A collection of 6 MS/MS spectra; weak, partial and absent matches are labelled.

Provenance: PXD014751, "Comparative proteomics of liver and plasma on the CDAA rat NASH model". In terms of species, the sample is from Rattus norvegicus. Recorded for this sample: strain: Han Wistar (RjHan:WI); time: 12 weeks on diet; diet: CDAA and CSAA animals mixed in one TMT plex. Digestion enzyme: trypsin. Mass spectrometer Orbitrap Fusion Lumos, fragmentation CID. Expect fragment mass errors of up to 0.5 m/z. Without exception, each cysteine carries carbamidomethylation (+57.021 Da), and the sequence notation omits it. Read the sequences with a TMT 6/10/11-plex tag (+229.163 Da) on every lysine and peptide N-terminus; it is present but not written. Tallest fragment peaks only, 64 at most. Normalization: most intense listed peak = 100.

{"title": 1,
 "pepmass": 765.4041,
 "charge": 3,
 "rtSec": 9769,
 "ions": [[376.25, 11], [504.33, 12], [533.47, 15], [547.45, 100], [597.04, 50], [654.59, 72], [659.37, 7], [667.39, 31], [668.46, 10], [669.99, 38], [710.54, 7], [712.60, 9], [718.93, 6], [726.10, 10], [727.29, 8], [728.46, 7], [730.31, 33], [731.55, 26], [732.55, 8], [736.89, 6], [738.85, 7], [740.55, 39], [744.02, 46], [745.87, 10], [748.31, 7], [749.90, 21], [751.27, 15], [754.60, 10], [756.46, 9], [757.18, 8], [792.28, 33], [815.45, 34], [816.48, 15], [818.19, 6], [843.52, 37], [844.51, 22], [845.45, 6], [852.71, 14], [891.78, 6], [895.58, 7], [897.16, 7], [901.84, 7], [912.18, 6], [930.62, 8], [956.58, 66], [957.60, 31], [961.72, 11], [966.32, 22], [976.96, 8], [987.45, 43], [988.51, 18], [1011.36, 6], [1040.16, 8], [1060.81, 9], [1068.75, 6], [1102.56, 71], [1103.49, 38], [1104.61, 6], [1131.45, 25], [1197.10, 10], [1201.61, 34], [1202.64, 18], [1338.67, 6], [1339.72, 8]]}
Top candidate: unassigned

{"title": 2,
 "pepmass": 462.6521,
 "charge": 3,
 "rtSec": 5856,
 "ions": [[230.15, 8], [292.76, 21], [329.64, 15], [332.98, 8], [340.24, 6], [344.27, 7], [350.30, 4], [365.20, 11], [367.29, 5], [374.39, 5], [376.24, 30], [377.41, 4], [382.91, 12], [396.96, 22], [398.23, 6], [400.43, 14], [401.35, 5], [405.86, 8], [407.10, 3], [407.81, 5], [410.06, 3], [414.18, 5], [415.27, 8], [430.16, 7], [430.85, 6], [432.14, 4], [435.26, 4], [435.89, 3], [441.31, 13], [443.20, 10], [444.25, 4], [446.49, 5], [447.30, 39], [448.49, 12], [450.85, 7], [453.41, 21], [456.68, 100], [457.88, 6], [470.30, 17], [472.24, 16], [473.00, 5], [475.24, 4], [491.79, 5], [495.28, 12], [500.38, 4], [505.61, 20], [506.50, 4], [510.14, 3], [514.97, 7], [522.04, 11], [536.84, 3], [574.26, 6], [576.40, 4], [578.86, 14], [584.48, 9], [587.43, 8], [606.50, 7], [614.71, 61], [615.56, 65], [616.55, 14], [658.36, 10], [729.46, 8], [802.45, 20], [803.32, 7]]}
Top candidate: unassigned

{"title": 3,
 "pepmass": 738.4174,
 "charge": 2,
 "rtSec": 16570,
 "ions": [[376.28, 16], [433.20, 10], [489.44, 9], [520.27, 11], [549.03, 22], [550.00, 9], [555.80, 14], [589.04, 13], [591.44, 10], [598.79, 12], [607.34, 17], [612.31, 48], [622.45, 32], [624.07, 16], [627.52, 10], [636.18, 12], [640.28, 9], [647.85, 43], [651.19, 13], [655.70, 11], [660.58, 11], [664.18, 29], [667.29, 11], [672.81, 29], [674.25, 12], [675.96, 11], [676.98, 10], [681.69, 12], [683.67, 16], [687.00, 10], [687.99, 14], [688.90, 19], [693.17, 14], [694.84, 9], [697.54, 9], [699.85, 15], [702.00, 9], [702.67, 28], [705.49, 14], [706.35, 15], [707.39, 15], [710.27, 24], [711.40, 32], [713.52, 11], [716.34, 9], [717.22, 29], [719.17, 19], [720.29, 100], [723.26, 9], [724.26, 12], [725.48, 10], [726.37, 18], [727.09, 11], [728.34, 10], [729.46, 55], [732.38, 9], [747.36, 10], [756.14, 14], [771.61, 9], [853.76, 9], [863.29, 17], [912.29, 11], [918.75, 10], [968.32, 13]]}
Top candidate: none found

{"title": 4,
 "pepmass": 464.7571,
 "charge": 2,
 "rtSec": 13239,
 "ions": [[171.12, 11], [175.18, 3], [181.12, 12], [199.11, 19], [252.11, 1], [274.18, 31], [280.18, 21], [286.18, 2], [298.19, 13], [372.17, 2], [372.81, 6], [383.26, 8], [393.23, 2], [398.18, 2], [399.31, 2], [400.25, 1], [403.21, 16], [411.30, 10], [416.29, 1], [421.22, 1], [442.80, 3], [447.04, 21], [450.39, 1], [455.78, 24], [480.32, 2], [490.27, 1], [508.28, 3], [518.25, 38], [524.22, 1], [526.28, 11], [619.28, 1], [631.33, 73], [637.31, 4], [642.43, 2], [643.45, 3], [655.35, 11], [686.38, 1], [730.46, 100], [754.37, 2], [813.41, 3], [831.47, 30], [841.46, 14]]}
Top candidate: none found

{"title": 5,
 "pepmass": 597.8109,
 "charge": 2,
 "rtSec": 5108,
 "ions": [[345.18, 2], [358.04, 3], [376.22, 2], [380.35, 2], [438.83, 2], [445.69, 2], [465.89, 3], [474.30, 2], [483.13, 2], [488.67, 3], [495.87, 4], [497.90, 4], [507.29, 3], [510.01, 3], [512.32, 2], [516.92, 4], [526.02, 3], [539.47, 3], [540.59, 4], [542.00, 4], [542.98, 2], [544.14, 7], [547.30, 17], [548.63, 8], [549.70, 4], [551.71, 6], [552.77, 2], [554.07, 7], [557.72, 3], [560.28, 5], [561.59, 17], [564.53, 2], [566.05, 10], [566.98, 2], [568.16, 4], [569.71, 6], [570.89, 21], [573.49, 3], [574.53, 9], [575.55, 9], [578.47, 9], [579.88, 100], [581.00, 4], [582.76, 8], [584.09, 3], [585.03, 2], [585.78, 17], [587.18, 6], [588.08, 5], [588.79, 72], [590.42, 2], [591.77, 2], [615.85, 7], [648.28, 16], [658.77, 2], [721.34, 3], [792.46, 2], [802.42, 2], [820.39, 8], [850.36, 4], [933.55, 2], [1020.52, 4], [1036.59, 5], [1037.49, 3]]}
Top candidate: DSDSSVLSR
Estimated confidence: high, 90%
Mods: only the fixed ones
Monoisotopic mass: 1193.6091 Da
Explained intensity: 27%
Cleavages seen: 6 of 8
Residues the ladder does not order: S2-D3
Identified fragments: 345.18 b1 | 474.30 y4 | 547.30 b3 | 588.79 precursor-18^2+ | 648.28 y6 | 721.34 b5 | 792.46 a6 | 802.42 b6-18 | 820.39 b6 | 850.36 y8 | 933.55 b7 | 1020.52 b8

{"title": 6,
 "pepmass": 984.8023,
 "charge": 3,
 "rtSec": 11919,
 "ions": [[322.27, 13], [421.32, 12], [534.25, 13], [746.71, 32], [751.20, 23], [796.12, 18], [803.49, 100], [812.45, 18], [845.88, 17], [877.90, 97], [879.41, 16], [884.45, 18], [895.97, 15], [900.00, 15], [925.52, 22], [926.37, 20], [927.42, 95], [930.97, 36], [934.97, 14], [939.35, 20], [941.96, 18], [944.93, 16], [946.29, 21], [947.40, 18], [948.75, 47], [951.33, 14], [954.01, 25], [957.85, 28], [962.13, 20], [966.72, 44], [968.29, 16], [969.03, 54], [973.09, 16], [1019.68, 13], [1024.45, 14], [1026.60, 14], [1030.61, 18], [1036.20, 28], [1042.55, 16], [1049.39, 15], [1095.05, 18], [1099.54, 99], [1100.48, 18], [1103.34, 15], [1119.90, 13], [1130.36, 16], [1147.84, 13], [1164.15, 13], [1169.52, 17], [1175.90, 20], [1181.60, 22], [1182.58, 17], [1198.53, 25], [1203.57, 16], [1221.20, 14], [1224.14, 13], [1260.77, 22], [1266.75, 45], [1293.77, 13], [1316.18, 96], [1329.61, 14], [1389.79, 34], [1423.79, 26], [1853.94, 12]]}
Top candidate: unidentified